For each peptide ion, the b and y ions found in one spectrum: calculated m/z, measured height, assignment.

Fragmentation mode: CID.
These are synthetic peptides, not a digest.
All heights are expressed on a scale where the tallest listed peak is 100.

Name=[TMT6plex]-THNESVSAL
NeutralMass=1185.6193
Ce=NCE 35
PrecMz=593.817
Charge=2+
M/Z	Abund %	Ion
290.17	6	y3
356.18	27	b4++
399.70	39	b5++
449.24	42	b6++
468.28	9	b2
476.27	3	y5
492.75	100	b7++
528.27	67	b8++
582.32	3	b3
711.36	15	b4
798.39	12	b5
897.46	39	b6
984.49	3	b7

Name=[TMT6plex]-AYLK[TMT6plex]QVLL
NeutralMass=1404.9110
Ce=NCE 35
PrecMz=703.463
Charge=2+
M/Z	Abund %	Ion
301.21	5	b1
344.25	1	y3
464.27	7	b2
467.81	10	b4++
471.83	1	y6++
472.31	1	y4
531.84	42	b5++
577.35	6	b3
581.37	100	b6++
637.92	63	b7++
829.57	7	y5
934.61	3	b4
942.65	6	y6
1062.67	3	b5
1105.72	8	y7
1161.74	1	b6

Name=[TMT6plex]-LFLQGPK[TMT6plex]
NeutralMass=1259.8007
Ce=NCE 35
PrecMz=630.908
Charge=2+
M/Z	Abund %	Ion
343.25	52	b1
376.28	23	y1
386.25	1	y5++
473.33	52	y2
490.32	69	b2
530.35	100	y3
603.41	67	b3
658.41	38	y4
731.47	80	b4
771.49	50	y5
788.49	32	b5
885.54	2	b6
918.56	82	y6

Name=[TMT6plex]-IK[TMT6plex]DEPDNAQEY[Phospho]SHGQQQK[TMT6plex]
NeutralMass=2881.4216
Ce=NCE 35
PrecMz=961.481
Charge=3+
M/Z	Abund %	Ion
376.28	18	y1
408.27	19	b3++
472.79	8	b4++
477.77	6	y6++
504.33	9	y2
521.29	5	y7++
578.83	25	b6++
632.39	12	y3
635.86	9	b7++
642.80	6	y8++
671.37	9	b8++
700.51	7	b2
707.32	5	y9++
735.40	15	b9++
760.45	12	y4
771.35	7	y10++
799.92	21	b10++
806.87	15	y11++
815.54	71	b3
817.47	58	y5
863.89	44	y12++
921.40	91	y13++
944.58	100	b4
954.53	6	y6
969.93	7	y14++
1033.49	8	b13++
1034.45	12	y15++
1041.63	14	b5
1062.00	9	b14++
1091.97	3	y16++
1126.03	15	b15++
1156.66	30	b6
1190.05	10	b16++
1254.08	7	b17++
1270.70	9	b7
1284.59	7	y8
1341.74	7	b8
1469.80	7	b9
1598.84	3	b10
1612.73	1	y11
1726.77	5	y12
1841.80	3	y13
1938.85	1	y14

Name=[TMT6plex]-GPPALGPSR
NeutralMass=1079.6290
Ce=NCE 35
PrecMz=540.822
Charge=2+
M/Z	Abund %	Ion
175.12	15	y1
262.15	1	y2
287.19	54	b1
349.20	4	y7++
359.20	7	y3
384.24	9	b2
397.73	27	y8++
416.23	22	y4
481.30	2	b3
529.31	13	y5
552.33	73	b4
600.35	9	y6
665.42	100	b5
697.40	24	y7
722.44	97	b6
794.45	83	y8
819.49	1	b7
906.52	30	b8

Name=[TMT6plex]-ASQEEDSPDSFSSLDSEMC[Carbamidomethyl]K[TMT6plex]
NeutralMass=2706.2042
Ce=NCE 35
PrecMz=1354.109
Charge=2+
M/Z	Abund %	Ion
388.24	1	b2
516.30	4	b3
536.31	6	y2
645.34	12	b4
667.35	14	y3
774.38	12	b5
796.39	3	y4
817.87	3	y12++
866.39	1	y13++
883.42	60	y5
889.41	100	b6
976.44	20	b7
998.45	15	y6
1073.49	1	b8
1111.53	6	y7
1188.52	58	b9
1198.56	11	y8
1275.55	10	b10
1285.60	17	y9
1422.62	6	b11
1432.66	7	y10
1509.65	4	b12
1519.70	57	y11
1596.69	2	b13
1634.72	6	y12
1709.77	3	b14
1731.78	19	y13
1818.81	51	y14
1824.80	28	b15
1933.84	6	y15

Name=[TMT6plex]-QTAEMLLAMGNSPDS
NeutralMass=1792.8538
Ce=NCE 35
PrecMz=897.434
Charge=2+
M/Z	Abund %	Ion
318.13	24	y3
358.23	2	b1
405.16	17	y4
459.28	3	b2
519.20	3	y5
530.31	6	b3
576.23	45	y6
659.36	17	b4
707.27	76	y7
778.30	74	y8
790.40	26	b5
903.48	10	b6
1004.47	9	y10
1016.56	82	b7
1087.60	93	b8
1135.51	9	y11
1218.64	100	b9
1264.55	4	y12
1275.66	10	b10
1335.59	2	y13
1389.71	19	b11
1436.64	1	y14
1476.74	41	b12

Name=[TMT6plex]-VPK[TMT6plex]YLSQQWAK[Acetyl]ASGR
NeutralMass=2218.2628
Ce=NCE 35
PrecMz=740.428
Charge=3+
M/Z	Abund %	Ion
319.17	1	y3
329.24	11	b1
390.21	3	y4
392.28	2	b3++
473.81	7	b4++
530.35	10	b5++
560.32	6	y5
573.87	6	b6++
631.35	9	y6
637.34	5	y11++
701.93	15	b8++
794.97	8	b9++
817.43	10	y7
830.48	8	b10++
897.50	2	y13++
915.54	8	b11++
946.61	100	b4
951.06	5	b12++
994.57	2	b13++
1023.08	3	b14++
1059.70	1	b5
1073.55	3	y9
1160.58	7	y10
1273.66	2	y11
1274.79	2	b7
1436.73	2	y12

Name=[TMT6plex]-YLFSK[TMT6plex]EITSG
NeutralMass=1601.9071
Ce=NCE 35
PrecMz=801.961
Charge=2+
M/Z	Abund %	Ion
393.23	19	b1
506.32	17	b2
549.31	10	y8++
613.86	100	b6++
653.39	13	b3
670.40	58	b7++
720.93	67	b8++
740.42	5	b4
764.44	19	b9++
863.50	6	y6
950.54	17	y7
1097.60	26	y8
1210.69	20	y9
1226.72	2	b6
1339.80	1	b7

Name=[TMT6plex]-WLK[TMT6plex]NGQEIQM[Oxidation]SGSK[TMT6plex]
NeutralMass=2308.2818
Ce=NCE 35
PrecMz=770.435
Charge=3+
M/Z	Abund %	Ion
376.28	9	y1
500.82	9	b4++
520.33	18	y3
529.33	9	b2
593.36	18	b6++
607.36	36	y4
657.88	100	b7++
714.42	82	b8++
754.40	18	y5
778.45	64	b9++
851.97	18	b10++
882.46	18	y6
895.49	9	b11++
947.53	9	y13++

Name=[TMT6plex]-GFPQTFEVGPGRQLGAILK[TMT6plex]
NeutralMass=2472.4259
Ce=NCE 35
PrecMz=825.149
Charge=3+
M/Z	Abund %	Ion
287.19	8	b1
376.28	19	y1
422.30	1	y6++
434.26	19	b2
489.36	12	y2
531.31	1	b3
602.44	8	y3
641.41	7	y10++
659.37	6	b4
669.92	8	y11++
673.48	6	y4
719.46	51	y12++
730.50	21	y5
751.90	12	b12++
760.42	8	b5
783.98	7	y13++
843.59	8	y6
857.51	5	y14++
872.47	4	b14++
900.98	4	b15++
907.49	13	b6
936.50	14	b16++
971.65	10	y7
993.04	19	b17++
1020.59	100	y17++
1036.53	25	b7
1049.59	19	b18++
1094.13	11	y18++
1127.75	2	y8
1135.60	13	b8
1192.62	9	b9
1281.82	3	y10
1338.84	3	y11
1437.91	2	y12